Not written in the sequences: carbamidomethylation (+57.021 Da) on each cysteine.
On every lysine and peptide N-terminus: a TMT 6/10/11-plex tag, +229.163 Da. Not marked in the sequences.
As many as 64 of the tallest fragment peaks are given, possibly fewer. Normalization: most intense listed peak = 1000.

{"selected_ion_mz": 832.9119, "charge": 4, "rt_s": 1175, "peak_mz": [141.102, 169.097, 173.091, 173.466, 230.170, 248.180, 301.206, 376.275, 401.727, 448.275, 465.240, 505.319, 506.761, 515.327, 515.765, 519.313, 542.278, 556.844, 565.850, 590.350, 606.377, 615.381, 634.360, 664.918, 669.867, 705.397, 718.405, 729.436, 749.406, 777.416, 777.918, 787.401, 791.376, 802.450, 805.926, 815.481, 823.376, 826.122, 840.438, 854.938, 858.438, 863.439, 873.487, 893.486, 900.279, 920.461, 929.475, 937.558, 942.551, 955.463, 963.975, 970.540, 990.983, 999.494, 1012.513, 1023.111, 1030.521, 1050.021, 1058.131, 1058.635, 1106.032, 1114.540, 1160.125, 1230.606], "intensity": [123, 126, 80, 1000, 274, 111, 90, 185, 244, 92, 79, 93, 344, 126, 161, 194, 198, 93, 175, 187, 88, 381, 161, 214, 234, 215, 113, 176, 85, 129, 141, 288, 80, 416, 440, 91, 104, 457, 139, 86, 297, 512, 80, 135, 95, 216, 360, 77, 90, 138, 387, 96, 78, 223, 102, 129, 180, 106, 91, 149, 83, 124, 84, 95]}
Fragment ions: 376.275 -> y(1) +K, 669.867 -> y(9)(2+), 777.416 -> y(12)(2+) +GSA, 805.926 -> y(13)(2+) +G, 863.439 -> y(14)(2+) +N[Deamidated], 920.461 -> y(15)(2+) +N, 963.975 -> y(16)(2+) +S, 999.494 -> y(17)(2+) +A, 1050.021 -> y(18)(2+) +T, 1114.540 -> y(19)(2+) +E, 787.401 -> b(5), 858.438 -> b(6) +A, 929.475 -> b(7) +A, 1030.521 -> b(8) +T, 1230.606 -> b(10) +AE, 955.463 -> y(16)-NH3(2+), 990.983 -> y(17)-NH3(2+), 1106.032 -> y(19)-NH3(2+), 1012.513 -> b(8)-H2O, 230.170 -> intact tag, 777.918 -> y(12)(2+) 13C
Best candidate: IEAEDAATAETASNN[Deamidated]GGSAPFYTRPSNK
Match confidence: 98%
Mods: deamidation on N15
Monoisotopic mass: 3327.6261 Da
Precursor mass error: -2.3 ppm
Explained intensity: 38%
Bonds covered: 14 of 27
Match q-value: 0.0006
From protein: Swiss Army Knife RNA repair protein HAD domain-containing protein (CTHT_0048850, G0SB46)
Protein positions: 468-495
Organism: Chaetomium thermophilum
Precursor neutral mass: 3327.618 Da

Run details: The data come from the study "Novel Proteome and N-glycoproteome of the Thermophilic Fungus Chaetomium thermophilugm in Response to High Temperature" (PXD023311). Species sampled: Thermochaetoides thermophila. Sample conditions: strain: CGMCC 3.17990; material: mycelium; medium: CCM medium; time: 3 days growth; temperature: 30, 50 and 55 °C mixed in one TMT set; fraction: 7. Proteins were proteolysed with trypsin. These are HCD spectra acquired on Q Exactive Plus.